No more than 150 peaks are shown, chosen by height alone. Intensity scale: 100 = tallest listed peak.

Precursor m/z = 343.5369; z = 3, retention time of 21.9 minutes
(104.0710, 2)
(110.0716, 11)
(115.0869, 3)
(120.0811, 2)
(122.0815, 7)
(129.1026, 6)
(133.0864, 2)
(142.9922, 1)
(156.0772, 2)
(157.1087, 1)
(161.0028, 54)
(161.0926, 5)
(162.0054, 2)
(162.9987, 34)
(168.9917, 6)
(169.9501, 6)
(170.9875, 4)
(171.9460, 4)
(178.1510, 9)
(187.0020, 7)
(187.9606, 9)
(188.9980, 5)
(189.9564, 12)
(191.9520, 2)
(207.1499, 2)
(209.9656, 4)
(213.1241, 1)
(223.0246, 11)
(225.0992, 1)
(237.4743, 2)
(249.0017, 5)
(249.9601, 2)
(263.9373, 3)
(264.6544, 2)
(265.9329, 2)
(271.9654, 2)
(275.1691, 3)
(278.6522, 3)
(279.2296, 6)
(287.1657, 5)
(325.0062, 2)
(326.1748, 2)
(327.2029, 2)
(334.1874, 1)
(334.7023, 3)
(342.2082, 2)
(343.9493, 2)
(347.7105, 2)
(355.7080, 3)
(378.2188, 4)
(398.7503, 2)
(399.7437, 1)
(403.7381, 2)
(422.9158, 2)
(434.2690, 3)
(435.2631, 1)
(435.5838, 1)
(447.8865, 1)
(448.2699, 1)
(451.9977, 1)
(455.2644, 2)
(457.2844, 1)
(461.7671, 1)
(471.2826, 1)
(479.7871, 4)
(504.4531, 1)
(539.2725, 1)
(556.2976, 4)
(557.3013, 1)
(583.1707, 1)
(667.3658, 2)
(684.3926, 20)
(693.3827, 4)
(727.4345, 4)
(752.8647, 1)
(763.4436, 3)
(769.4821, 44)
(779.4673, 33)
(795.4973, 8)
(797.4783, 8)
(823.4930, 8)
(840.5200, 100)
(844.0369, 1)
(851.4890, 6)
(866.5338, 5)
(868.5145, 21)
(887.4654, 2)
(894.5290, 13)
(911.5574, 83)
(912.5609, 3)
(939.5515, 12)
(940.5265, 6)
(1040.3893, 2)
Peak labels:
  161.0926 y2 +AA
  556.2976 b4
  278.6522 b4^2
  684.3926 b5 +K
  797.4783 b6 +I
  868.5145 b7 +A
  939.5515 b8 +A
  327.2029 y4-18
  539.2725 b4-17
  667.3658 b5-17
  334.1874 b5-17^2
  779.4673 b6-18
  851.4890 b7-17
  461.7671 b8-17^2
  769.4821 a6
  840.5200 a7
  911.5574 a8
  557.3013 b4+i
  912.5609 a8+i
Shortlist: {"RERNKIAAA": "50%", "RERNKLAAA": "50%"}
Observed mass: 1027.589 Da

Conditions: Sample origin: Homo sapiens. HLA class I complexes immunoprecipitated with W6/32 antibody, eluted with acetic acid, peptides separated on ProSwift RP-1S into two pooled fractions (even/odd), label-free, Orbitrap Fusion Lumos. Sample details: strain: HCT116; material: colon cancer cells. No protease was used to prepare these peptides. The instrument used was Orbitrap Fusion Lumos.